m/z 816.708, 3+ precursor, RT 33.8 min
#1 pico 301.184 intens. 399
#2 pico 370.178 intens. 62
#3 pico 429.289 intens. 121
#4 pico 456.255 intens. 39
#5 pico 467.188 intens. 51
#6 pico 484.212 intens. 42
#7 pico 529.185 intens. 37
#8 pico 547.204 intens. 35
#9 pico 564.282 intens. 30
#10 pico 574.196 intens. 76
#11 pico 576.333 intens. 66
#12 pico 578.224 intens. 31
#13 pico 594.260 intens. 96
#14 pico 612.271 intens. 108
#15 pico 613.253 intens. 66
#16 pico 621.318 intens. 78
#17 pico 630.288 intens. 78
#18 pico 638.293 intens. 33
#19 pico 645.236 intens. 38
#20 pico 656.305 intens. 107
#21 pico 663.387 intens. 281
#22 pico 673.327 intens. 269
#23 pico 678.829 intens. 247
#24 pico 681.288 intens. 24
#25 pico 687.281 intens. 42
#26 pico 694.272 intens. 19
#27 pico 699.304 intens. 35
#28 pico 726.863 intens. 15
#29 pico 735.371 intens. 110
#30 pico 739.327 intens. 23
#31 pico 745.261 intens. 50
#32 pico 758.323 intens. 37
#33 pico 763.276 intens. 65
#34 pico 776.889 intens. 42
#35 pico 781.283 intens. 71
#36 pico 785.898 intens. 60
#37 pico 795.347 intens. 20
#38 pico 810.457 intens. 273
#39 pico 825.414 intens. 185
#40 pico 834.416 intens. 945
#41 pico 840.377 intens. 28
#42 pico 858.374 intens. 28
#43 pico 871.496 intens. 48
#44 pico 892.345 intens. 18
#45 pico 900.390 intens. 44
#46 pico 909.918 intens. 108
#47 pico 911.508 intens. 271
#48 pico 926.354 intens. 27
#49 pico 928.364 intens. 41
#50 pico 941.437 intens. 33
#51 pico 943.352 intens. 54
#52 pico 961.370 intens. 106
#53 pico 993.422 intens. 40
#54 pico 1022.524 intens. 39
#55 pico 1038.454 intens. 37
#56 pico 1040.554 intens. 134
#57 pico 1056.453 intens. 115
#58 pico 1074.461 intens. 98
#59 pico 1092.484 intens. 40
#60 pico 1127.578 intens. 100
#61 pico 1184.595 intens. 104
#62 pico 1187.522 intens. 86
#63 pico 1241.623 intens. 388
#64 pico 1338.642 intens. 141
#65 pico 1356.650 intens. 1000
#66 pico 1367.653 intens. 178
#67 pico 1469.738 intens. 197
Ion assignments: {"301.184": "y3", "429.289": "y4", "663.387": "y6", "810.457": "y7", "911.508": "y8", "456.255": "y8++", "1040.554": "y9", "1127.578": "y10", "1184.595": "y11", "1241.623": "y12", "621.318": "y12++", "1356.650": "y13", "678.829": "y13++", "1469.738": "y14", "735.371": "y14++", "785.898": "y15++", "834.416": "y16++", "909.918": "y17++", "630.288": "b7", "781.283": "b8", "1092.484": "b11", "1074.461": "b21++", "1022.524": "y9-H2O", "1338.642": "y13-H2O", "726.863": "y14-NH3++", "776.889": "y15-H2O++", "825.414": "y16-H2O++", "1187.522": "y23-NH3++", "370.178": "b5-H2O", "484.212": "b6-H2O", "612.271": "b7-H2O", "613.253": "b7-NH3", "763.276": "b8-H2O", "961.370": "b10-H2O"}
Ranking:
#1 GTGTANQC(+47.98)PTIDGGSETFSFKPGK | 0.90
Modifications: trioxidation on C8 | Calculated mass: 2447.0911 Da | Explained intensity: 77% | Bonds covered: 14 of 23

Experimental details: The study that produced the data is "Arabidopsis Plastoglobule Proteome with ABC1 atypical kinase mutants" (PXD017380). The specimen is from Arabidopsis thaliana. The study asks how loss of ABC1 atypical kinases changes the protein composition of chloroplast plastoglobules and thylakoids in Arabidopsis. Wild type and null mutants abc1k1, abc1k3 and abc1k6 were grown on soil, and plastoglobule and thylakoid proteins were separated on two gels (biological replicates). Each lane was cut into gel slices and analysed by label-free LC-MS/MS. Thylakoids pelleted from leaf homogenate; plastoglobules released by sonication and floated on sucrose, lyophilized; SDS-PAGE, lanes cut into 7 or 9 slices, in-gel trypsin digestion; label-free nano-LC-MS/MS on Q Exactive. Recorded for this sample: strain: Col-0; time: 2.5 weeks growth; medium: soil, 16 hour photoperiod. Proteolysis was carried out with trypsin. MS instrument: Q Exactive.